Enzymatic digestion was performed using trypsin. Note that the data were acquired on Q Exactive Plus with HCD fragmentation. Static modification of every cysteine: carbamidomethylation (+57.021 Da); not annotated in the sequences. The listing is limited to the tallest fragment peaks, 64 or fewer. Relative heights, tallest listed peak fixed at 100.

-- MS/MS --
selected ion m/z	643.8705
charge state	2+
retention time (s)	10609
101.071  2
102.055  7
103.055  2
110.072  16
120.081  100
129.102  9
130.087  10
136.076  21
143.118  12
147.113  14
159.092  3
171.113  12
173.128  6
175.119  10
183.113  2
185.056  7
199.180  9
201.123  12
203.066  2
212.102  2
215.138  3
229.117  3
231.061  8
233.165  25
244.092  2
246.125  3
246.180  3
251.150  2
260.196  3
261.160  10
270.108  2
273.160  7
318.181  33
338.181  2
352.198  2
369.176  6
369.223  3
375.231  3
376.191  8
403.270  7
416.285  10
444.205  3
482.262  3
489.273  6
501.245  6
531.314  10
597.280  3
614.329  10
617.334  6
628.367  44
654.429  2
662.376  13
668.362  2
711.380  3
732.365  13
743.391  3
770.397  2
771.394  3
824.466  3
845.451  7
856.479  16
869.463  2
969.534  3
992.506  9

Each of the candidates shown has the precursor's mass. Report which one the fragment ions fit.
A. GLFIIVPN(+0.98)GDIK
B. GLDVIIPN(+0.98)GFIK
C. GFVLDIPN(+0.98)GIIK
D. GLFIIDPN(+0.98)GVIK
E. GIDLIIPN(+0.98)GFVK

Answer: D
The number of matched b and y ions is 7 for A, 3 for B, 2 for C, 9 for D and 3 for E.

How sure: 99%
Peak identities:
120.081 immonium F
628.367 y6+
318.181 b3+
233.165 int(LF-CO)
856.479 y8+
147.113 y1+
143.118 a2+
171.113 b2+
201.123 int(ID-CO)
416.285 y4+
531.314 y5+
261.160 int(LF)
130.087 y1-NH3+
129.102 y1-H2O+
369.176 int(PN(+0.98)GV)
489.273 int(FIID)
260.196 y2+
743.391 y7+
482.262 int(PN(+0.98)GVI)
229.117 int(ID)
270.108 int(PN(+0.98)G)